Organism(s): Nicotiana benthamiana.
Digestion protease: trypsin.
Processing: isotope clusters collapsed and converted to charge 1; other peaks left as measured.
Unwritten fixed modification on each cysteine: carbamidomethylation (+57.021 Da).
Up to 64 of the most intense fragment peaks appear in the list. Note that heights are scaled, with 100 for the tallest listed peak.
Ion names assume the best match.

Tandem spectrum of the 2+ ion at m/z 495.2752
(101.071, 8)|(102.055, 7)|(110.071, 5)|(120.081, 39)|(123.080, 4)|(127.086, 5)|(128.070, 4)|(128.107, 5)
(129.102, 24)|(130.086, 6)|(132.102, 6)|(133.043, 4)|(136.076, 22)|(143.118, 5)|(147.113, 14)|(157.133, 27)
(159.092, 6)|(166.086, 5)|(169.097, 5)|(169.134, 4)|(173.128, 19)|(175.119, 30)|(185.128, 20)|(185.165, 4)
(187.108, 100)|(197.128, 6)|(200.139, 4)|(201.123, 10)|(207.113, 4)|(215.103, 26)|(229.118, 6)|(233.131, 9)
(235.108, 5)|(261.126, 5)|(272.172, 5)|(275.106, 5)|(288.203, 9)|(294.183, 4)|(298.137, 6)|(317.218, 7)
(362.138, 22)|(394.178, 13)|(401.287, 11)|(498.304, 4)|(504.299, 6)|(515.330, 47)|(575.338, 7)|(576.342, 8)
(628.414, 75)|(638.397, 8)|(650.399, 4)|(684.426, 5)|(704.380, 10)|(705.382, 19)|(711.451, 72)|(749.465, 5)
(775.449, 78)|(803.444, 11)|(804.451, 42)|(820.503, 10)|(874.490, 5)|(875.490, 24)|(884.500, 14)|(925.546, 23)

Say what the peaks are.
187.108 a2
775.449 y6
628.414 y5
711.451 y6-CH4SO
515.330 y4
175.119 y1
215.103 b2
362.138 b3
401.287 y3
288.203 y2
298.137 b3-CH4SO
498.304 y4-NH3

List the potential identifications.
DVM[+15.9949]LNLLR
Match confidence: 99%
Other possibilities: n/a

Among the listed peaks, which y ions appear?
y1, y2, y3, y4, y5 and y6.

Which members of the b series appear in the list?
b2 and b3.